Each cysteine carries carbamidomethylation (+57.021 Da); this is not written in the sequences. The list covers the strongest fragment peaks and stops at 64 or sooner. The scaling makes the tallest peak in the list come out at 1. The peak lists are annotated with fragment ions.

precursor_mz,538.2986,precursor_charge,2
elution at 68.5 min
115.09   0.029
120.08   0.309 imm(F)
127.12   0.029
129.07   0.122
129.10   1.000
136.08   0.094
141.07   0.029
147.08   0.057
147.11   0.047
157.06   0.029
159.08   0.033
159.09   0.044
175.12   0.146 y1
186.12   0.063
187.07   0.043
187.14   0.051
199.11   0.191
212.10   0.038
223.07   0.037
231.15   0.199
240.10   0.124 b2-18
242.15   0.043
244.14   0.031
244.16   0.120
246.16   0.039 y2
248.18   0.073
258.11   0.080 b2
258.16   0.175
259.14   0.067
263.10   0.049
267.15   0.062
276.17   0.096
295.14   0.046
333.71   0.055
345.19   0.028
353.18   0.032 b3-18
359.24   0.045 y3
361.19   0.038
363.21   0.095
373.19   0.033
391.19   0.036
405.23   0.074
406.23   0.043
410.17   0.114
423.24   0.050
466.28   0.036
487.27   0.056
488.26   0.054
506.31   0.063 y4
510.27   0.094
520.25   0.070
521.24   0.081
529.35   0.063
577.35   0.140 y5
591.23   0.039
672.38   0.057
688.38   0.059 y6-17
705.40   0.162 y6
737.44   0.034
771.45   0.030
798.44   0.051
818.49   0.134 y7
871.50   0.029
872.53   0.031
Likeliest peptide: EQIQAFLAR (99%)
Mods: none | Calculated mass: 1074.5822 Da | Mass error: +0.4 ppm | Share of listed intensity explained: 24% | Cleavages seen: 7 of 8 | Observed mass: 1074.583 Da

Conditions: The sample analysed here came from Cupriavidus metallidurans CH34. Experimental condition: medium: Tris-buffered mineral salt medium with sodium gluconate. Protease used: trypsin. The spectra come from Orbitrap Exploris 480, and fragmentation was by HCD.